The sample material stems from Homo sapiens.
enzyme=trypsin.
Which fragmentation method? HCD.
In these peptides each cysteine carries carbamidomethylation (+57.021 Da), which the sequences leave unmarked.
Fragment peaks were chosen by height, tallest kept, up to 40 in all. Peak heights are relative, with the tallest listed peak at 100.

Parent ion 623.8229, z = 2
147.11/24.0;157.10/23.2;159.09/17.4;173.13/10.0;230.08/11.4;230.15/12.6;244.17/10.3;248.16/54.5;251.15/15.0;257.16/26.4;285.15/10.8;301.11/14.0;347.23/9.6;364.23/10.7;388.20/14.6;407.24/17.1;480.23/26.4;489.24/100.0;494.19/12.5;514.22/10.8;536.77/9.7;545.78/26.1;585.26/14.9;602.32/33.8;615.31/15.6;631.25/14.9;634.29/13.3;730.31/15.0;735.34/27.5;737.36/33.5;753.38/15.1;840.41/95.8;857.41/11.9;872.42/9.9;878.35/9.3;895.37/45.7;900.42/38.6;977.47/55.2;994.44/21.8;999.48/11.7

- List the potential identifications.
  [Carbamyl]-LLHSENYVTK
Confidence: confident, 99%

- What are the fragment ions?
  489.24 = y8++, 840.41 = y7, 977.47 = y8, 248.16 = y2, 900.42 = b7, 737.36 = b6, 480.23 = y8-H2O++, 545.78 = y9++, 147.11 = y1, 157.10 = b1, 407.24 = b3, 615.31 = precursor-NH3++, 753.38 = y6, 251.15 = int. LH, 230.15 = y2-H2O, 494.19 = int. SENY, 999.48 = b8, 872.42 = a7, 536.77 = y9-H2O++, 347.23 = y3

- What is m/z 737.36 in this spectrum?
  m/z 737.36: b6, the first 6 residues (LLHSEN), charge 1+.

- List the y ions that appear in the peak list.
  y1, y2, y3, y6, y7, y8 and y9.

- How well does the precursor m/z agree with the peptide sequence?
  Calc. m/z 623.8250, error -3.3 ppm.